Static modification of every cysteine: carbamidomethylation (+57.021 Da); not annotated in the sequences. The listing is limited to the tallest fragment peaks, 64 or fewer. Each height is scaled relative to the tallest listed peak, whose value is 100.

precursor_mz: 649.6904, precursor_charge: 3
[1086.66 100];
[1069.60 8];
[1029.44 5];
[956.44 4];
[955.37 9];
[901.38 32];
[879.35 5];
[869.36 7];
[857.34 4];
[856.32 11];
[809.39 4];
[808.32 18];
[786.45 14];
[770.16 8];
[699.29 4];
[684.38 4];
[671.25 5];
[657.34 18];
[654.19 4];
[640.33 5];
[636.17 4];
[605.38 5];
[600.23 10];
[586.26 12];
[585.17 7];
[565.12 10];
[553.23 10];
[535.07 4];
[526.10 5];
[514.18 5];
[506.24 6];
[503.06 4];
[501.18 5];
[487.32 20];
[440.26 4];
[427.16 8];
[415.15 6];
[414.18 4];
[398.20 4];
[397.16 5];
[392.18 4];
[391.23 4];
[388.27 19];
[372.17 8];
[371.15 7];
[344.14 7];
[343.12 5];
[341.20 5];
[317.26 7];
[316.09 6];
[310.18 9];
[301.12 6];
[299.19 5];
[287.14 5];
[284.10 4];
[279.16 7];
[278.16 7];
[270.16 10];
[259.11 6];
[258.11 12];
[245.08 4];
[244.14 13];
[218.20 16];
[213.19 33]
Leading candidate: ALNKGDTVGVIAPASPPDPK
Probability: 0.99
Modified residues: none
Molecular formula: C86H143N23O28
Calculated mass: 1946.0473 Da
Error: +1.1 ppm
Backbone bonds with an ion: 10 of 19
Organism: Bacillus subtilis
Ions assigned:
[1086.66 100] = ?;
[1069.60 8] = ?;
[1029.44 5] = ?;
[956.44 4] = b10 M+1;
[955.37 9] = b10;
[901.38 32] = b19(2+);
[879.35 5] = y9;
[869.36 7] = ?;
[857.34 4] = b9 M+1;
[856.32 11] = b9;
[809.39 4] = y8 M+1;
[808.32 18] = y8;
[786.45 14] = ?;
[770.16 8] = ?;
[699.29 4] = ?;
[684.38 4] = ?;
[671.25 5] = ?;
[657.34 18] = ?;
[654.19 4] = ?;
[640.33 5] = y6;
[636.17 4] = ?;
[605.38 5] = ?;
[600.23 10] = ?;
[586.26 12] = ?;
[585.17 7] = ?;
[565.12 10] = ?;
[553.23 10] = y5;
[535.07 4] = ?;
[526.10 5] = ?;
[514.18 5] = ?;
[506.24 6] = ?;
[503.06 4] = ?;
[501.18 5] = ?;
[487.32 20] = ?;
[440.26 4] = ?;
[427.16 8] = b4;
[415.15 6] = ?;
[414.18 4] = ?;
[398.20 4] = ?;
[397.16 5] = ?;
[392.18 4] = ?;
[391.23 4] = ?;
[388.27 19] = ?;
[372.17 8] = ?;
[371.15 7] = ?;
[344.14 7] = ?;
[343.12 5] = ?;
[341.20 5] = ?;
[317.26 7] = ?;
[316.09 6] = ?;
[310.18 9] = ?;
[301.12 6] = ?;
[299.19 5] = b3;
[287.14 5] = ?;
[284.10 4] = ?;
[279.16 7] = ?;
[278.16 7] = ?;
[270.16 10] = ?;
[259.11 6] = ?;
[258.11 12] = ?;
[245.08 4] = ?;
[244.14 13] = y2;
[218.20 16] = ?;
[213.19 33] = ?

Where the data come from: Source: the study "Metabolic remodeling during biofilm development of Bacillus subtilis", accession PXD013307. Biological source: Bacillus subtilis subsp. subtilis NCIB 3610 = ATCC 6051 = DSM 10. Experimental condition: strain: NCIB 3610; material: pellicle biofilm cells; time: 28 h. Digested with trypsin. Fragmentation method: HCD. Fragment masses are of low resolution, good to about 0.5 m/z.